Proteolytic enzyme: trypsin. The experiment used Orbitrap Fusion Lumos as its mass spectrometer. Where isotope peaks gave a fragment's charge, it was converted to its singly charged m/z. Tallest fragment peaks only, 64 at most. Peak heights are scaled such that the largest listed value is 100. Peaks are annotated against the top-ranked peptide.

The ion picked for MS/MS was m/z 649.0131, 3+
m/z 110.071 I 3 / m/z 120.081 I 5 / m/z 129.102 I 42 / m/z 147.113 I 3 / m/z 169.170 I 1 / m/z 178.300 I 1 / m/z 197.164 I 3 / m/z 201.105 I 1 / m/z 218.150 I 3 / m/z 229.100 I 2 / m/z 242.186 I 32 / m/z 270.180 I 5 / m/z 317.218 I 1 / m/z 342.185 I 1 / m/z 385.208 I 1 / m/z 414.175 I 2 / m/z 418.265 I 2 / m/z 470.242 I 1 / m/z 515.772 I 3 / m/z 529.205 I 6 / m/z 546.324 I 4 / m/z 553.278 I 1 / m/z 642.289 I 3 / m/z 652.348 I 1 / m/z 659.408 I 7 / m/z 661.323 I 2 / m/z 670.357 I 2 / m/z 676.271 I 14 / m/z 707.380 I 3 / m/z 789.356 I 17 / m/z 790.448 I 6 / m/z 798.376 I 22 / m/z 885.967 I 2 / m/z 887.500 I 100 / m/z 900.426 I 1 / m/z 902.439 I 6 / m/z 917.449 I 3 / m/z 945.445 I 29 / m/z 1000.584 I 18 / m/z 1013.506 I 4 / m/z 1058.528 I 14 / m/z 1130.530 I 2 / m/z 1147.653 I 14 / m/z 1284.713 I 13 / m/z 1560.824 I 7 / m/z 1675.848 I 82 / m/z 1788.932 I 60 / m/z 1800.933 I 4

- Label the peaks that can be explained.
  147.11 [y1], 218.15 [y2], 317.22 [y3], 418.27 [y4], 546.32 [y5], 659.41 [y6], 790.45 [y7], 887.50 [y8], 1000.58 [y9], 1147.65 [y10], 1284.71 [y11], 707.38 [y12²⁺], 1560.82 [y13], 1675.85 [y14], 1788.93 [y15], 270.18 [b2], 385.21 [b3], 661.32 [b5], 798.38 [b6], 945.45 [b7], 1058.53 [b8], 885.97 [y15-H2O²⁺], 129.10 [a1], 242.19 [a2], 917.45 [a7], 201.11 [internal PM-CO], 229.10 [internal PM], 342.19 [internal LPM], 414.18 [internal FEH], 470.24 [internal PMLQ], 529.21 [internal DFEH], 670.36 [internal PMLQTV], 110.07 [H immonium], 120.08 [F immonium]

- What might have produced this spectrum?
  {"(+57.02)-VLDFEHFLPMLQTVAK": 0.85}

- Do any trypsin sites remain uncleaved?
  No missed cleavages.

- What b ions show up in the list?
  b2, b3, b5, b6, b7 and b8.